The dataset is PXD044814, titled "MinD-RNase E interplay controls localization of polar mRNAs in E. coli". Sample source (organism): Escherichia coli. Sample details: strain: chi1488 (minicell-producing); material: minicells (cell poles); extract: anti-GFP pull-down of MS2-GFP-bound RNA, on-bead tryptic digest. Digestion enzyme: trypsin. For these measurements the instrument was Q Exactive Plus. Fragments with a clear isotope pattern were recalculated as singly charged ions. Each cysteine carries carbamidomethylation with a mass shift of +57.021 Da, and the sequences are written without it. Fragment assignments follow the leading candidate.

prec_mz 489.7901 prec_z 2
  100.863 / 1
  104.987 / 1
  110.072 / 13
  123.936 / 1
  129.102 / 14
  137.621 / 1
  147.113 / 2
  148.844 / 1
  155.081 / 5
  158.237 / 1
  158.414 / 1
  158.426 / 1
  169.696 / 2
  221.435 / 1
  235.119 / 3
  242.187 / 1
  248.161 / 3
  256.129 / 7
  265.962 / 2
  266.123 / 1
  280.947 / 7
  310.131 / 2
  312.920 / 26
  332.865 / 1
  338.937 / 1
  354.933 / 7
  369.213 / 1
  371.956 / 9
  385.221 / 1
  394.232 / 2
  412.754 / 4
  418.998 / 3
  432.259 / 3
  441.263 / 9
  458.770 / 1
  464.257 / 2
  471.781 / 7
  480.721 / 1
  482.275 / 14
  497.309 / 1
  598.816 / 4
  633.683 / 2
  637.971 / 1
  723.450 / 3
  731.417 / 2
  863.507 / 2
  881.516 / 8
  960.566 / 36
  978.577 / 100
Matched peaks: y1 at 147.113, y2 at 248.161, y3 at 385.221, y4 at 482.275, y6 at 723.450, y7 2+ at 412.754, y8 at 881.516, y8 2+ at 441.263, b2 at 155.081, b3 at 256.129, b4 at 369.213, b5 at 497.309, b7 at 731.417, y1-H2O at 129.102, y4-H2O at 464.257, y8-H2O at 863.507, y8-H2O 2+ at 432.259, precursor at 978.577, immonium H at 110.072
Sequence: PGTIKPHTK
Conf.: 0.99
Chemical formula: C44H75N13O12
Monoisotopic mass: 977.5658 Da
Matched intensity: 60%
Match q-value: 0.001
Protein: Elongation factor Tu (tufA, P0A6N3)
Residues: 296-304
Neutral mass: 977.566 Da